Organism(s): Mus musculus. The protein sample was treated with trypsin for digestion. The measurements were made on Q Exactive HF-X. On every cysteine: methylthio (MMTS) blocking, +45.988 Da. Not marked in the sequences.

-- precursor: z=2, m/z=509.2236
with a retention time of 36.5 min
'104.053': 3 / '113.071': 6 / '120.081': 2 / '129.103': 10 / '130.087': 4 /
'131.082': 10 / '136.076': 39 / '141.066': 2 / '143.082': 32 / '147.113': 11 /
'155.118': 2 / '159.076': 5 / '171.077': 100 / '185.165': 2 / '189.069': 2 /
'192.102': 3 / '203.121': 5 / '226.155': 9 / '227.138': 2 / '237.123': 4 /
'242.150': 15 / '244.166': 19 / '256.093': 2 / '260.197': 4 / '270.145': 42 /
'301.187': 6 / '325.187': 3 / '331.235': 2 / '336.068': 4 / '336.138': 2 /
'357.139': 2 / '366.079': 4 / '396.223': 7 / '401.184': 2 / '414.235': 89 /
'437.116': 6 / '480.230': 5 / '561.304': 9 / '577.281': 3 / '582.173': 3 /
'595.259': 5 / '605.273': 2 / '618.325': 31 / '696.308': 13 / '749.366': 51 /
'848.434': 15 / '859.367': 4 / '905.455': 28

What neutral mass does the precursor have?
Multiplying (m/z − 1.00728) by 2 gives a neutral mass of 1016.433 Da.

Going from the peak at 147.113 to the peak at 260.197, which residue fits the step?
The gap amounts to 113.084; the matching residue is leucine or isoleucine (L/I) at residue mass 113.084.

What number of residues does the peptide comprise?
A total of 9 residues.

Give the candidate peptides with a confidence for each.
GTYTDCAIK
Confidence: 0.99

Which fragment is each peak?
y1-18 129.103 | y1-17 130.087 | a2 131.082 | Imm-Y 136.076 | b2-18 141.066 | y1 147.113 | b2 159.076 | y2 260.197 | y3 331.235 | y4 480.230 | y5 595.259 | y6 696.308 | y7 859.367

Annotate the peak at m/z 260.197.
That's y2 at m/z 260.197, in other words the last 2 residues (IK), charge 1+.

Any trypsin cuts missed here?
None were missed.

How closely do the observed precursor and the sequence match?
The theoretical m/z is 509.2226, which gives an error of +1.9 ppm.